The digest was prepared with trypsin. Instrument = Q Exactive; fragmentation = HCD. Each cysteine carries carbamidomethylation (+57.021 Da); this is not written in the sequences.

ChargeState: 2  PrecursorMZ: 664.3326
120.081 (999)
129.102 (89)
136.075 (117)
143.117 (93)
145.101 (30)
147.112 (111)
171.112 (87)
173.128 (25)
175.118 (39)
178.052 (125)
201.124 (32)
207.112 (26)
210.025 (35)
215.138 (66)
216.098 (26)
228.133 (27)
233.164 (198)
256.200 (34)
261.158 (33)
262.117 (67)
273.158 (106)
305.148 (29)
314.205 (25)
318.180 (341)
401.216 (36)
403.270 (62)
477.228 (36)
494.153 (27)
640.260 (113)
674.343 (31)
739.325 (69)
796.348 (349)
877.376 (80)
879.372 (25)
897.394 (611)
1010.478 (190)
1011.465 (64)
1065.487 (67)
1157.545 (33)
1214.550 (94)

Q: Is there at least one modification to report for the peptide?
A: Yes, the peptide is modified: dioxidation on M8.

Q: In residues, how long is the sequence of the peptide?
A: 12 residues.

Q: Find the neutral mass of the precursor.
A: 1326.651 Da, i.e. (m/z − 1.00728) × 2.

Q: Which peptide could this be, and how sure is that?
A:
* LGFITGVM(+31.99)NTDK, probability 0.90

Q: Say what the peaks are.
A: y1 = 147.112; y4 = 477.228; y5 = 640.260; y6 = 739.325; y7 = 796.348; y8 = 897.394; y9 = 1010.478; y10 = 1157.545; b2 = 171.112; b3 = 318.180; y1-18 = 129.102; a2 = 143.117; int(IT) = 215.138; int(NT) = 216.098; int(FI-28) = 233.164; int(FI) = 261.158; int(M(+31.99)NTD) = 494.153; imm(F) = 120.081

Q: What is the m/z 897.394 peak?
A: The ion at m/z 897.394 is y8, corresponding to the last 8 residues (TGVMNTDK), charge 1+.